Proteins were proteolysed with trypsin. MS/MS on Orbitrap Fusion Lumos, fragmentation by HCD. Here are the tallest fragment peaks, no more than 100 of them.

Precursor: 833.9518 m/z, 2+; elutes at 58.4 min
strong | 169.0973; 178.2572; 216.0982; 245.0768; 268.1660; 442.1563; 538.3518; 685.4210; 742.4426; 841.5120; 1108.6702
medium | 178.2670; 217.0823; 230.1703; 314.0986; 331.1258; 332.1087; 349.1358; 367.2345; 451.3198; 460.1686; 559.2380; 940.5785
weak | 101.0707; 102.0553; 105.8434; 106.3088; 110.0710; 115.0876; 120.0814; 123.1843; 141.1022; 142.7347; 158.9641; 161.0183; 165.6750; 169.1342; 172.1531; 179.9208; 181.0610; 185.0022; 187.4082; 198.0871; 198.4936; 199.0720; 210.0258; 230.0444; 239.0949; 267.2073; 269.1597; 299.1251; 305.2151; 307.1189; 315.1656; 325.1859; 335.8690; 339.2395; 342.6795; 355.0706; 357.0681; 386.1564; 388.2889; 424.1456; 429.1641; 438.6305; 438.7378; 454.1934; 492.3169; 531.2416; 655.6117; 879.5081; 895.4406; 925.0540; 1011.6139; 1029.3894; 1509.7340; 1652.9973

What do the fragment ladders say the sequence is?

Precursor m/z 833.9518, charge 2+, neutral mass 1665.889 Da.

From a start of water plus a proton (19.018), the y ions read from the C-terminal end:
y1 451.3198: +432.3020 = K(+304.21)
y2 538.3518: +87.0320 = S
y3 685.4210: +147.0692 = F
y4 742.4426: +57.0216 = G
y5 841.5120: +99.0694 = V
y6 940.5785: +99.0665 = V
y7 1011.6139: +71.0354 = A
y8 1108.6702: +97.0563 = P
Subtract the last y ion from the whole peptide (MH+): 558.23 = an unresolved gap

b series from the N-terminal end, starting value H+ (1.007):
b2 245.0768: +244.0695 = a gap consistent with D + E, or M(+15.99) + P
b3 332.1087: +87.0319 = S
b4 460.1686: +128.0599 = Q
b5 559.2380: +99.0694 = V

Together the steps give {244.0695}SQVPAVVGFSK(+304.21), with each open stretch written as its mass.

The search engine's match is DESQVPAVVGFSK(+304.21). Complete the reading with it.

- DE: calculated 244.070, observed 244.0695
Peptide mass: 1665.890 Da (calculated).

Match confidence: secure
Peak annotations:
451.3198: y_1
538.3518: y_2
685.4210: y_3
742.4426: y_4
841.5120: y_5
940.5785: y_6
1011.6139: y_7
1108.6702: y_8
245.0768: b_2
332.1087: b_3
460.1686: b_4
559.2380: b_5
314.0986: b_3-H2O
442.1563: b_4-H2O
217.0823: a_2
531.2416: a_5
141.1022: int PA-CO
169.0973: int PA
198.0871: int SQ-H2O
216.0982: int SQ
268.1660: int VPA
315.1656: int SQV
325.1859: int QVP
367.2345: int VPAV
101.0707: imm(Q)
102.0553: imm(E)
120.0814: imm(F)
305.2151: tag ion